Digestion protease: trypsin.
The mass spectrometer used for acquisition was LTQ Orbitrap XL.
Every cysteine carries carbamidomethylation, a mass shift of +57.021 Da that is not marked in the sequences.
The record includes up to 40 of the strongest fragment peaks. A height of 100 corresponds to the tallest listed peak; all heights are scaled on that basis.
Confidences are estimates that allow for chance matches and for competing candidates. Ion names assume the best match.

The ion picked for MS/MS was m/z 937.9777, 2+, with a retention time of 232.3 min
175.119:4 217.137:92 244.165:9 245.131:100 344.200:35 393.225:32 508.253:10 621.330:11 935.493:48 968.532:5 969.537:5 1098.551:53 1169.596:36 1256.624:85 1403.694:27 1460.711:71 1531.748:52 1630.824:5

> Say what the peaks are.
* 175.12 = y1 +R
* 393.23 = y3 +FA
* 508.25 = y4 +D
* 621.33 = y5 +L
* 935.49 = y8 +SQV
* 1098.55 = y9 +Y
* 1169.60 = y10 +A
* 1256.62 = y11 +S
* 1403.69 = y12 +F
* 1460.71 = y13 +G
* 1531.75 = y14 +A
* 1630.82 = y15 +V
* 245.13 = b2 +MI
* 344.20 = b3 +V
* 217.14 = a2

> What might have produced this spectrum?
MIVAGFSAYSQVLDFAR
Estimated confidence: 0.99
Could also be: none found

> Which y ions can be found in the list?
y1, y3, y4, y5, y8, y9, y10, y11, y12, y13, y14 and y15.

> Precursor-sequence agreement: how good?
Theory gives m/z 937.9771; the error is then +0.6 ppm.

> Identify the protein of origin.
Serine hydroxymethyltransferase 2 (glyA2, Q88Q27), residues 169 to 185.